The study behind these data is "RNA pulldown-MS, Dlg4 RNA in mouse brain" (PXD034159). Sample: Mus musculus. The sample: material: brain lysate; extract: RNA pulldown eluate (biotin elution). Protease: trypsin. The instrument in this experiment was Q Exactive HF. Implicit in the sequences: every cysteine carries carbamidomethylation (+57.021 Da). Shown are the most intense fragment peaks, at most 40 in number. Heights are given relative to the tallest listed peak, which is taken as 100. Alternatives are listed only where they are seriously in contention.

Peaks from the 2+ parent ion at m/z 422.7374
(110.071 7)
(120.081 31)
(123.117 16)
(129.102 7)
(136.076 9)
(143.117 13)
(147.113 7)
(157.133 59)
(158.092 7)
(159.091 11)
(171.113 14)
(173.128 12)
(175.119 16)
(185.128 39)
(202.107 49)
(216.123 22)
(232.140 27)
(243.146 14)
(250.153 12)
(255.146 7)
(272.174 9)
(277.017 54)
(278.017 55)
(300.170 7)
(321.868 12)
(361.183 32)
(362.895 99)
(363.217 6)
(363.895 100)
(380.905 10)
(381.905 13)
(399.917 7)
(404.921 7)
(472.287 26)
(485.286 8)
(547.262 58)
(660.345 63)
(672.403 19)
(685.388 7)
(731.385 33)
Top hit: LALWEGR
Chance of being right: 0.99
Modified residues: none; Formula: C39H61N11O10; Calculated mass: 843.4603 Da; Precursor error: -0.0 ppm; Share of listed intensity explained: 34%; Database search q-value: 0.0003; Order not shown by the fragments: none
Annotation: 157.13 -> a2; 158.09 -> y1-NH3; 159.09 -> immonium W; 175.12 -> y1; 185.13 -> b2; 232.14 -> y2; 361.18 -> y3; 547.26 -> y4; 660.35 -> y5; 731.39 -> y6